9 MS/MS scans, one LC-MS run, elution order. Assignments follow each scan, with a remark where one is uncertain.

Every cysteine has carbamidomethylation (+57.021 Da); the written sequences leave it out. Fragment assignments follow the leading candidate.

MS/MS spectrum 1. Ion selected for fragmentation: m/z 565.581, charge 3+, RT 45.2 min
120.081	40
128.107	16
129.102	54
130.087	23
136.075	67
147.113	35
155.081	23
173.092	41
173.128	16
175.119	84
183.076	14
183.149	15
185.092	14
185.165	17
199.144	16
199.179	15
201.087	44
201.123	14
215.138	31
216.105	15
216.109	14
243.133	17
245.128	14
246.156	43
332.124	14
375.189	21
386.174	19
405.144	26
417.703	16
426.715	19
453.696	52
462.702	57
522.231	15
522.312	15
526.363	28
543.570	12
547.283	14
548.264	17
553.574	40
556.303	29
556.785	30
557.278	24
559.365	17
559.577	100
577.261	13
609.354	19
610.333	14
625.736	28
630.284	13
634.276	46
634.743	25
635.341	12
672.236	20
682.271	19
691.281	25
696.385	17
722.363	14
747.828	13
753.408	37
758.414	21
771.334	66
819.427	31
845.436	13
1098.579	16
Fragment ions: y1 +R at 175.12, y2 +A at 246.16, y5 +SDE at 577.26, y6 +G at 634.28, y7 +H at 771.33, y7²⁺ at 386.17, y12²⁺ at 634.74, y13²⁺ +L at 691.28, y14²⁺ +L at 747.83, b2 +EA at 201.09, y12-H2O²⁺ at 625.74, y13-H2O²⁺ at 682.27, b2-H2O at 183.08, b8-H2O at 753.41, b10-H2O²⁺ at 522.23, a2 at 173.09, precursor-H2O³⁺ at 559.58
Peptide matches:
1. EALLSSAVDHGSDEAR with a calcium ion in place of two protons (+37.947 Da) (unlocalised) (90%)
Taxon: Mus musculus

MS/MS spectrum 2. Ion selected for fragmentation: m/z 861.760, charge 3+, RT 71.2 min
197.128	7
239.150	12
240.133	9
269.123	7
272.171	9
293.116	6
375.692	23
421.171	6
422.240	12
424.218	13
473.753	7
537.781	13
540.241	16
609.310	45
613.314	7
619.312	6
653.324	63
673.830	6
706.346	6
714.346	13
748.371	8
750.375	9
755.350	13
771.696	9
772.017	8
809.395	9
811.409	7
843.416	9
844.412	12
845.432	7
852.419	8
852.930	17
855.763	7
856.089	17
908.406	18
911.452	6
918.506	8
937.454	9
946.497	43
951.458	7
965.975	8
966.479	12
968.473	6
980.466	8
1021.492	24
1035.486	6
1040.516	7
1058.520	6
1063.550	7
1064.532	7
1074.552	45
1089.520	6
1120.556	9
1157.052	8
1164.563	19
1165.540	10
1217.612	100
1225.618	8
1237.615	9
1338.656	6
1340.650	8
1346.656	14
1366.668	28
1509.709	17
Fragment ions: -
Peptide matches: unknown

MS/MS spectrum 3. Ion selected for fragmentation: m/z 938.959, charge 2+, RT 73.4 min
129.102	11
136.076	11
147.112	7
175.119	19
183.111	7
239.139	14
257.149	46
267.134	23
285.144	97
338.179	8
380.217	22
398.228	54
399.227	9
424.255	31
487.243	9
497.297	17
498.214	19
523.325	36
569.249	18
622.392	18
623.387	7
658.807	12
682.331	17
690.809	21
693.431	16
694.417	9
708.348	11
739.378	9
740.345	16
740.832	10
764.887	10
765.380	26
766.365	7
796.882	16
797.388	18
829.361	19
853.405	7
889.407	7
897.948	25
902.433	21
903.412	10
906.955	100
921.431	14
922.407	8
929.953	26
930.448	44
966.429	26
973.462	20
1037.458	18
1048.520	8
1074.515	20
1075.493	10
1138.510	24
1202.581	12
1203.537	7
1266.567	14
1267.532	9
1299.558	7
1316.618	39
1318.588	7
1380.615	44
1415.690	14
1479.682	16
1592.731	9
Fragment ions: y1 +R at 175.12, y2 +Y at 338.18, y3 +C at 498.21, y4 +A at 569.25, y5 +L at 682.33, y6 +M[Oxidation] at 829.36, y7 +H at 966.43, y8 +A at 1037.46, y9 +T at 1138.51, y10 +Q at 1266.57, y11 +N at 1380.62, y11²⁺ at 690.81, y12 +V at 1479.68, y12²⁺ at 740.35, y13²⁺ +L at 796.88, b2 +[Acetyl]-EI at 285.14, b3 +L at 398.23, b4 +V at 497.30, y7-CH4SO at 902.43, y8-CH4SO at 973.46, y9-CH4SO at 1074.52, y11-CH4SO at 1316.62, y11-CH4SO²⁺ at 658.81, y12-CH4SO at 1415.69, y12-CH4SO²⁺ at 708.35, y13-CH4SO²⁺ at 764.89, b2-H2O at 267.13, b3-H2O at 380.22, a2 at 257.15, precursor-CH4SO²⁺ at 906.96, precursor-H2O²⁺ at 929.95, precursor-NH3²⁺ at 930.45, imm Y at 136.08, y13²⁺ isotope at 797.39
Peptide matches:
1. [Acetyl]-EILVNQTAHM[Oxidation]LACYR (70%)

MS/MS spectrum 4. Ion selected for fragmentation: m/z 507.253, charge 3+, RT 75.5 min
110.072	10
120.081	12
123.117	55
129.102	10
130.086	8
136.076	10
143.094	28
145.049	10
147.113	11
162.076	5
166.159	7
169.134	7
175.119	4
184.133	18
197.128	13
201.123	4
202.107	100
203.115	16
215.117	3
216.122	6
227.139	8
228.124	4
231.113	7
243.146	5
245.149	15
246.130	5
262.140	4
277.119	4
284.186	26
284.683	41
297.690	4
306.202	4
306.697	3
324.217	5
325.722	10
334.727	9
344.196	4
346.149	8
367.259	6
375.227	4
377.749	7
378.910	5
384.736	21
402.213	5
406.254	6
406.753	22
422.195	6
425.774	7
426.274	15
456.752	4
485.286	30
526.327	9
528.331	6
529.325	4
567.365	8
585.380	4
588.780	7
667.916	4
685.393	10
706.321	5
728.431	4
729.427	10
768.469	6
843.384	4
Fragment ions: y1 +K at 147.11, y2 +D at 262.14, y3 +L at 375.23, y6 +ESD at 706.32, y7 +H at 843.38, y7²⁺ at 422.20, y10²⁺ +YGL at 588.78, b2 +[Delta:H(2)C(2)]-LG at 197.13, b3 +F at 344.20, y1-H2O at 129.10, y1-NH3 at 130.09, a2 at 169.13, imm H at 110.07, imm F at 120.08, imm Y at 136.08
Peptide matches:
1. [Delta:H(2)C(2)]-LGFYGLHESDLDK (40%)

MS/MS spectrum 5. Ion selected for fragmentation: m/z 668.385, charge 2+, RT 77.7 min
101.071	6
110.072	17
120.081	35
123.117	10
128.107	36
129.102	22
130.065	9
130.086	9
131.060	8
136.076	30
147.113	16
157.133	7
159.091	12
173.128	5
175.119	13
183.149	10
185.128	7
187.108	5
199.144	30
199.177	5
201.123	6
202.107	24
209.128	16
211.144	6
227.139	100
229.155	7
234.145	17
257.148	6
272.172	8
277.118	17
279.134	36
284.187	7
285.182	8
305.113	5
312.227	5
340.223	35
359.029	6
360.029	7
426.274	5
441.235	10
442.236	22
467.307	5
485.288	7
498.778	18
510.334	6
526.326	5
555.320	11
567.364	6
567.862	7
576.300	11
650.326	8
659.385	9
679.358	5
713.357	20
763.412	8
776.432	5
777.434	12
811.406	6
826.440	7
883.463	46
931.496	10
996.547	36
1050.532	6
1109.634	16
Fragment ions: y1 +K at 147.11, y2 +S at 234.15, y5 +NEV at 576.30, y6 +H at 713.36, y7 +I at 826.44, y8 +G at 883.46, y8²⁺ at 442.24, y9 +L at 996.55, y9²⁺ at 498.78, y10 +I at 1109.63, y10²⁺ at 555.32, b2 +[Acetyl]-LA at 227.14, b3 +I at 340.22, b5 +LG at 510.33, y1-H2O at 129.10, y1-NH3 at 130.09, b2-H2O at 209.13, a1 at 128.11, a2 at 199.14, a3 at 312.23, precursor-H2O²⁺ at 659.39, internal AI-CO at 157.13, internal AI at 185.13, internal VS at 187.11, imm H at 110.07
Peptide matches:
1. [Acetyl]-LAILGIHNEVSK (75%)

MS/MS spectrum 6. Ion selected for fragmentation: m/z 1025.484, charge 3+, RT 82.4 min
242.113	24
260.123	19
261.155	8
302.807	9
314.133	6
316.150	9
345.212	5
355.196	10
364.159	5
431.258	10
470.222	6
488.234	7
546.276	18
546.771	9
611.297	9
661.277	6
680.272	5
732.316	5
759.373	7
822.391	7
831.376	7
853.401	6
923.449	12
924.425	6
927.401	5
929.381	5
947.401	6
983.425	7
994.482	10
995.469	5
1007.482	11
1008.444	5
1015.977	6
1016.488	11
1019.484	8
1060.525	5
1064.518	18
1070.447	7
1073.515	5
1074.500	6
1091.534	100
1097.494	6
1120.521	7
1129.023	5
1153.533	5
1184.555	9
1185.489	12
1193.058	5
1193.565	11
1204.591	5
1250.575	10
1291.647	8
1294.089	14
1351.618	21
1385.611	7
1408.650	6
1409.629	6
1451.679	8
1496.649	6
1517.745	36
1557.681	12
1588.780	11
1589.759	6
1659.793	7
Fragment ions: y2 +NK at 261.16, y4 +AV at 431.26, y7 +FED at 822.39, y8 +T at 923.45, y9 +A at 994.48, y10 +P at 1091.53, y10²⁺ at 546.28, y12 +SI at 1291.65, y14 +PE at 1517.75, y14²⁺ at 759.37, y15 +A at 1588.78, y16 +A at 1659.79, y19²⁺ +YAH at 1015.98, y20²⁺ +P at 1064.52, y21²⁺ +E at 1129.02, y22²⁺ +Q at 1193.06, y23²⁺ +N[Deamidated] at 1250.58, y24²⁺ +S at 1294.09, y25²⁺ +D at 1351.62, y27²⁺ +SI at 1451.68, b3 +TAS at 260.12, b5 +ID at 488.23, b9 at 947.40, b15 at 1557.68, y10-H2O at 1073.52, y10-NH3 at 1074.50, y19-NH3²⁺ at 1007.48, y21-NH3²⁺ at 1120.52, y22-NH3²⁺ at 1184.56, b3-H2O at 242.11, b4-H2O at 355.20, b5-H2O at 470.22, b9-H2O at 929.38, b18-NH3²⁺ at 927.40, precursor-H2O³⁺ at 1019.48, internal PES at 314.13, internal SID at 316.15, internal PATFED at 661.28, y22²⁺ isotope at 1193.57
Peptide matches:
1. TASIDSN[Deamidated]QEPYAHAAPESIPATFEDAVNK (80%)
2. TASIDSNQ[Deamidated]EPYAHAAPESIPATFEDAVNK (15%)
Taxon: Mus musculus

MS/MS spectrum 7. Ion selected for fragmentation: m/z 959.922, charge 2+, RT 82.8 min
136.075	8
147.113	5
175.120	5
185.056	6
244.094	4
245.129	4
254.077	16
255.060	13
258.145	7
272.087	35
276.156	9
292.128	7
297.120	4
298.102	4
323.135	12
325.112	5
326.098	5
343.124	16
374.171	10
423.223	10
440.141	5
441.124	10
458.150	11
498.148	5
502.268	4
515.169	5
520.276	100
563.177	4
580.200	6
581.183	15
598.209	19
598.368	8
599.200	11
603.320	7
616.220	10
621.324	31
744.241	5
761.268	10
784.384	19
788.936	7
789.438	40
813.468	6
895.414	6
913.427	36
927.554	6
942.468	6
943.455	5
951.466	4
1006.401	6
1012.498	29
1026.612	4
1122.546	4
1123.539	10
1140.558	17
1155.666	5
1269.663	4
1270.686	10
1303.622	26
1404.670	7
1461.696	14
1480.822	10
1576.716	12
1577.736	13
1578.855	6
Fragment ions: y1 +K at 147.11, y2 +E at 276.16, y3 +F at 423.22, y4 +P at 520.28, y5 +T at 621.32, y6 +Y at 784.38, y7 +E at 913.43, y8 +V at 1012.50, y9 +Q at 1140.56, y10 +Y at 1303.62, y11 +T at 1404.67, y12 +G at 1461.70, y13 +D at 1576.72, b2 +[Acetyl]-DN at 272.09, b3 +A at 343.12, b4 +D at 458.15, b5 +G at 515.17, b6 +T at 616.22, b9 +YQV at 1006.40, y2-H2O at 258.15, y4-H2O at 502.27, y5-H2O at 603.32, y7-H2O at 895.41, y9-H2O at 1122.55, y9-NH3 at 1123.54, b2-H2O at 254.08, b2-NH3 at 255.06, b3-H2O at 325.11, b3-NH3 at 326.10, b4-H2O at 440.14, b4-NH3 at 441.12, b5-NH3 at 498.15, b6-H2O at 598.21, b6-NH3 at 599.20, b7-H2O at 761.27, a2 at 244.09, internal PF at 245.13, internal YQ at 292.13, internal PFE at 374.17, imm Y at 136.08
Peptide matches:
1. [Acetyl]-DNADGTYQVEYTPFEK (30%)

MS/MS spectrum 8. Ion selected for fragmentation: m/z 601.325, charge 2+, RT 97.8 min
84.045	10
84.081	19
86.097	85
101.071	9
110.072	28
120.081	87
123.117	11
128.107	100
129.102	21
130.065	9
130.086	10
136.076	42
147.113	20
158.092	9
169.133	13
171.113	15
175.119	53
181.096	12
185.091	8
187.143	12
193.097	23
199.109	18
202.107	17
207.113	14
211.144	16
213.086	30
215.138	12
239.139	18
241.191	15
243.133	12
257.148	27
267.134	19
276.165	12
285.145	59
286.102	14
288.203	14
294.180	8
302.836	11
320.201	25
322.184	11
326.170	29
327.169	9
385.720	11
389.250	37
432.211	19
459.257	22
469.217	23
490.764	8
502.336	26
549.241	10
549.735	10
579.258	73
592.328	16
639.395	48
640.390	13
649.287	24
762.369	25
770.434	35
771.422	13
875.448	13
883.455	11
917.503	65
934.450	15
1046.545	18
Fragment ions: y1 +R at 175.12, y2 +T at 276.17, y3 +L at 389.25, y4 +I at 502.34, y5 +H at 639.40, y5²⁺ at 320.20, y6 +M at 770.43, y6²⁺ at 385.72, y7 +F at 917.50, y7²⁺ at 459.26, y8 +E at 1046.55, b2 +[Acetyl]-LE at 285.15, b3 +F at 432.21, y1-NH3 at 158.09, b2-H2O at 267.13, a1 at 128.11, a2 at 257.15, internal LT-CO at 187.14, internal LT at 215.14, imm E-H2O at 84.05, imm L/I at 86.10, imm H at 110.07, imm F at 120.08
Peptide matches:
1. [Acetyl]-LEFMHILTR (90%)
Modifications: acetylation on the N-terminus
Taxon: Mus musculus

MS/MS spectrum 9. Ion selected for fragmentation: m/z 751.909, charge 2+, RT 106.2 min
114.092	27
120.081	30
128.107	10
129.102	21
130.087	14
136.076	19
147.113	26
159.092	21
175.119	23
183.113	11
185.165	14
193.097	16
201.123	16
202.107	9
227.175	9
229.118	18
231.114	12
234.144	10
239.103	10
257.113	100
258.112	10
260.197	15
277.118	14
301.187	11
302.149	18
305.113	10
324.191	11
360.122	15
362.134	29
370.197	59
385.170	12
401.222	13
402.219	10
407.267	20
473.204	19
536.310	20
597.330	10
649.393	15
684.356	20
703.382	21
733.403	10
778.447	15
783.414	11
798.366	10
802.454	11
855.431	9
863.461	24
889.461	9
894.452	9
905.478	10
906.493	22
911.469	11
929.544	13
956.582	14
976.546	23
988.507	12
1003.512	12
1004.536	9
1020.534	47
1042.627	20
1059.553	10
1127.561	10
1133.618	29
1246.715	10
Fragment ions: y1 +K at 147.11, y2 +L at 260.20, y3 +F at 407.27, y4 +E at 536.31, y5 +I at 649.39, y6 +E at 778.45, y7 +Q at 906.49, y8 +N at 1020.53, y9 +L at 1133.62, y10 +L at 1246.72, b2 +[Acetyl]-VD at 257.11, b3 +L at 370.20, b5 +LN at 597.33, y1-H2O at 129.10, y1-NH3 at 130.09, y7-NH3 at 889.46, y8-NH3 at 1003.51, b2-H2O at 239.10, a1 at 114.09, a2 at 229.12, internal LL at 227.18, internal EF at 277.12, imm F at 120.08
Peptide matches:
1. [Acetyl]-VDLLNQEIEFLK (85%)
Modifications: acetylation on the N-terminus
Taxon: Homo sapiens

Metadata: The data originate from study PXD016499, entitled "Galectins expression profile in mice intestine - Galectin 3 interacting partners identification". Species sampled: Mus musculus. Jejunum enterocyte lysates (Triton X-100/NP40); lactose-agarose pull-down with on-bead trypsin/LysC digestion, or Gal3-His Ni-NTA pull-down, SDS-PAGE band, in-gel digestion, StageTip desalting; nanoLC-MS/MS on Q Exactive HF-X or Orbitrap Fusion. Sample conditions: strain: C57BL/6; material: jejunum enterocytes. Digestion enzyme: trypsin. Fragmentation by HCD.